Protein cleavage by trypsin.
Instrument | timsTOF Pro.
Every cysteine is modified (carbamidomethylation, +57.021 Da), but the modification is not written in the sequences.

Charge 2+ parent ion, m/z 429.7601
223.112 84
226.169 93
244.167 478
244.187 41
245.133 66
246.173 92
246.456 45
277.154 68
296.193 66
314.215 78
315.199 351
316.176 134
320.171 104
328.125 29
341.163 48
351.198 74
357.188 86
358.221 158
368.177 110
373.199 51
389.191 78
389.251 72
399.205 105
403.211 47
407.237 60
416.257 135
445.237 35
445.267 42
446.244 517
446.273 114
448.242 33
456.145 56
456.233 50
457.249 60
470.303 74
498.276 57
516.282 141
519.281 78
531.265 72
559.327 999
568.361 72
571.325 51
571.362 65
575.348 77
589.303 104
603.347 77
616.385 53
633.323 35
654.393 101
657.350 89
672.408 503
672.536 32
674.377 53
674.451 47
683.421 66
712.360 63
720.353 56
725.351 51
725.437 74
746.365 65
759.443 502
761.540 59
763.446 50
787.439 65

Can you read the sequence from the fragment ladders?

The precursor sits at m/z 429.7601 with charge 2+, so the neutral mass is 857.506 Da.

y ladder (C-terminus first), start = water + proton (19.018):
y2 244.167: +225.149 = a gap that may be K + P (this step gives no order)
y3 315.199: +71.032 = A
y4 446.244: +131.045 = M
y5 559.327: +113.083 = L/I
y6 672.408: +113.081 = L/I
y7 759.443: +87.035 = S
Step from the last y ion to MH+: 99.07 = V

Putting the steps together: VSLLMA[gap 225.149]. This is not a full sequence. L stands for leucine or isoleucine, which have the same mass.

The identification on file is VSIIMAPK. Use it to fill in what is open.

The gap of 225.149 is PK, calculated 225.148.
Its calculated mass is 857.504 Da, and the precursor gives 857.506.

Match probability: 0.99
Peak labels:
m/z 244.167: y2
m/z 315.199: y3
m/z 446.244: y4
m/z 559.327: y5
m/z 672.408: y6
m/z 759.443: y7
m/z 245.133: int(IM)